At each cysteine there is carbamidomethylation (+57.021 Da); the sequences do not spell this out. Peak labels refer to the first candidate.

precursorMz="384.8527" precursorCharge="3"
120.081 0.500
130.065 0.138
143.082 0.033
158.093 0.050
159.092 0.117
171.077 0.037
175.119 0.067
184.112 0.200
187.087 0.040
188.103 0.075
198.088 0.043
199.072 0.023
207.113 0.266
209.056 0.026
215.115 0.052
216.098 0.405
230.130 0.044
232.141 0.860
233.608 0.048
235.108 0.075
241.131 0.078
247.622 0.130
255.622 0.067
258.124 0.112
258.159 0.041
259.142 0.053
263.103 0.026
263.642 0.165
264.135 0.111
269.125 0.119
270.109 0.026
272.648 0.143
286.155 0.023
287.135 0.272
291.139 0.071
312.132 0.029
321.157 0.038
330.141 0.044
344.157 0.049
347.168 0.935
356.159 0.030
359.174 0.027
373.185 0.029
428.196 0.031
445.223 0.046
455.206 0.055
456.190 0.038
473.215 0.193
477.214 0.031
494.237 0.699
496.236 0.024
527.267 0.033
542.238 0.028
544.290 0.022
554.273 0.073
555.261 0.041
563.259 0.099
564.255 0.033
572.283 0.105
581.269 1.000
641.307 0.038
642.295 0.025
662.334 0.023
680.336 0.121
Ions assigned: 175.119 -> y1, 232.141 -> y2, 347.168 -> y3, 494.237 -> y4, 247.622 -> y4 2+, 581.269 -> y5, 291.139 -> y5 2+, 680.336 -> y6, 216.098 -> b2, 287.135 -> b3, 473.215 -> b4, 572.283 -> b5, 158.093 -> y1-NH3, 215.115 -> y2-NH3, 330.141 -> y3-NH3, 477.214 -> y4-NH3, 563.259 -> y5-H2O, 198.088 -> b2-H2O, 199.072 -> b2-NH3, 269.125 -> b3-H2O, 270.109 -> b3-NH3, 455.206 -> b4-H2O, 456.190 -> b4-NH3, 554.273 -> b5-H2O, 555.261 -> b5-NH3, 641.307 -> b6-H2O, 642.295 -> b6-NH3, 188.103 -> a2, 259.142 -> a3, 445.223 -> a4, 544.290 -> a5, 207.113 -> internal-SF-CO, 230.130 -> internal-AW-CO, 235.108 -> internal-SF, 258.124 -> internal-AW, 258.159 -> internal-WV-CO, 263.103 -> internal-FD, 286.155 -> internal-WV, 359.174 -> internal-TAW, 373.185 -> internal-WVS, 120.081 -> imm(F), 159.092 -> imm(W)
Possible sequences:
1. NTAWVSFDGR [almost certain]
PTMs: none; Monoisotopic mass: 1151.5360 Da; Mass error: +0.3 ppm; Explained intensity: 83%; Source protein: NAD kinase (NADK, O95544); Organism: Homo sapiens; Neutral mass: 1151.536 Da; Order not fixed by the main ion series: N1-T2

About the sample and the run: Species: Homo sapiens. Proteolysis was carried out with trypsin. MS/MS fragmentation: HCD.